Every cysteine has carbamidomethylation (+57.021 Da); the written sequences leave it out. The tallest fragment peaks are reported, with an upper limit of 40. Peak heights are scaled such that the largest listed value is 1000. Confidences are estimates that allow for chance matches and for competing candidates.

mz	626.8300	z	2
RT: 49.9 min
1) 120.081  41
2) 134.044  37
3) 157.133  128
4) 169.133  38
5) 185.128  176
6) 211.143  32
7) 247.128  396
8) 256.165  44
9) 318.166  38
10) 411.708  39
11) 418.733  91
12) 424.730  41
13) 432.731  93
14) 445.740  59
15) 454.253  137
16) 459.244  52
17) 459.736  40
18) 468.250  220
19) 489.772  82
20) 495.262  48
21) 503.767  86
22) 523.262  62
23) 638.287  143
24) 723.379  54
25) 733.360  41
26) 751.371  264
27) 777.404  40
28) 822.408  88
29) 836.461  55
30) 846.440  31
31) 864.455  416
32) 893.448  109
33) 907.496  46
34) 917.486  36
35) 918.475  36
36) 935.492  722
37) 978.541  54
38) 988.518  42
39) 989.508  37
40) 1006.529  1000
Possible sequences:
  ASNLHDLLAALD [confident]
Molecular formula: C54H89N15O19
Monoisotopic mass: 1251.6459 Da
Precursor mass error: -0.4 ppm
Explained intensity: 85%
Bond coverage: 7 of 11
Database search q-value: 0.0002
Neutral mass: 1251.645 Da
Specificity: one end was not made by the enzyme
Residues the ladder does not order: A1-H5
Labelled peaks: 1006.529: b10, 935.492: b9, 864.455: b8, 247.128: y2, 751.371: b7, 468.250: b9++, 185.128: LA internal, 638.287: b6, 157.133: LA-CO internal, 432.731: b8++, 503.767: b10++, 523.262: b5, 836.461: a8, 723.379: a7, 978.541: a10, 459.244: b9-H2O++, 495.262: a5, 907.496: a9, 256.165: LAA internal, 988.518: b10-H2O, 733.360: b7-H2O, 459.736: b9-NH3++, 318.166: y3, 989.508: b10-NH3, 134.044: y1, 917.486: b9-H2O, 918.475: b9-H2O 13C, 846.440: b8-H2O

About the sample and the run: Recorded for this sample: run type: standard; material: synthetic tryptic peptide pool. Precursors were fragmented using HCD; instrument: Orbitrap Fusion ETD. No biological sample was used; the peptides were synthesised.